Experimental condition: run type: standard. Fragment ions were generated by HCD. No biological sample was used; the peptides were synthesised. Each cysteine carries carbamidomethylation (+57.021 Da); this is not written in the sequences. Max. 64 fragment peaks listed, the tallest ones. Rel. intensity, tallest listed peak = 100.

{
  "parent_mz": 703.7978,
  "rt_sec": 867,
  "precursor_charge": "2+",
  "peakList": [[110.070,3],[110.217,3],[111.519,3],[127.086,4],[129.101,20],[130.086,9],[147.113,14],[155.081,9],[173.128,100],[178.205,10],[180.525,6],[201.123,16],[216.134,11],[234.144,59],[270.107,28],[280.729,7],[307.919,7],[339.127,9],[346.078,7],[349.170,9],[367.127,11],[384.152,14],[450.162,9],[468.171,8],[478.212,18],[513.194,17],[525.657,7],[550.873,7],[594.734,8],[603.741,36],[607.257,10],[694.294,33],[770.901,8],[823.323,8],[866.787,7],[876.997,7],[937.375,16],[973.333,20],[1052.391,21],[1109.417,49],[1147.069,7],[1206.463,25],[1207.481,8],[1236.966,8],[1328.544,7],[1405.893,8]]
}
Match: TVPGDNESEEDSK
Confidence: 99%
Modified residues: none; Formula: C55H87N15O28; Error: -2.5 ppm; Explained intensity: 75%; Cleavages seen: 11 of 12
Interpreted peaks:
  127.086 PG-28 internal
  129.101 y1-18
  130.086 y1-17
  147.113 y1
  155.081 PG internal
  173.128 a2
  201.123 b2
  216.134 y2-18
  234.144 y2
  270.107 PGD internal
  349.170 y3
  384.152 PGDN internal
  478.212 y4
  513.194 PGDNE internal
  594.734 y11-18^2
  603.741 y11^2
  607.257 y5
  694.294 y6
  823.323 y7
  937.375 y8
  1052.391 y9
  1109.417 y10
  1206.463 y11